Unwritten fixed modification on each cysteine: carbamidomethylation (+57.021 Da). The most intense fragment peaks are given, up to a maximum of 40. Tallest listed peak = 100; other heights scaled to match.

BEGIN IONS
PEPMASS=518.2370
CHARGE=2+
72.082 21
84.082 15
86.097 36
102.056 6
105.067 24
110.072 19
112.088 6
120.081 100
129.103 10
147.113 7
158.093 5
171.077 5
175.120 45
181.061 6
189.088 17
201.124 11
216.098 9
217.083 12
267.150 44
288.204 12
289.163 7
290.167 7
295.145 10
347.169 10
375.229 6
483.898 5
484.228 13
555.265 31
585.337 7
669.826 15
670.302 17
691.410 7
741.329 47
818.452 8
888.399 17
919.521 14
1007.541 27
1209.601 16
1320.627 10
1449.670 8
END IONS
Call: FFADAHGDR
Assignment confidence: secure
Modifications: none | Elemental formula: C46H62N14O14 | Calculated mass: 1034.4570 Da | Precursor mass error: +2.4 ppm | Bond coverage: 6 of 8 | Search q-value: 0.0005 | Species: Streptomyces rimosus | Order not fixed by the main ion series: A3-D4, G7-D8
Labelled peaks: 120.081 [imm F] | 741.329 [y(7)] | 175.120 [y(1)] | 267.150 [a(2)] | 555.265 [y(5)] | 110.072 [imm H] | 888.399 [y(8)] | 484.228 [y(4)] | 347.169 [y(3)] | 295.145 [b(2)] | 112.088 [imm R-NH3] | 158.093 [y(1)-NH3]

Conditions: The material is from Streptomyces rimosus subsp. rimosus. Experimental condition: material: cells. The digesting enzyme was trypsin. Mass spectrometer used: Q Exactive HF. Charge deconvolution was applied to those fragments whose charge was readable.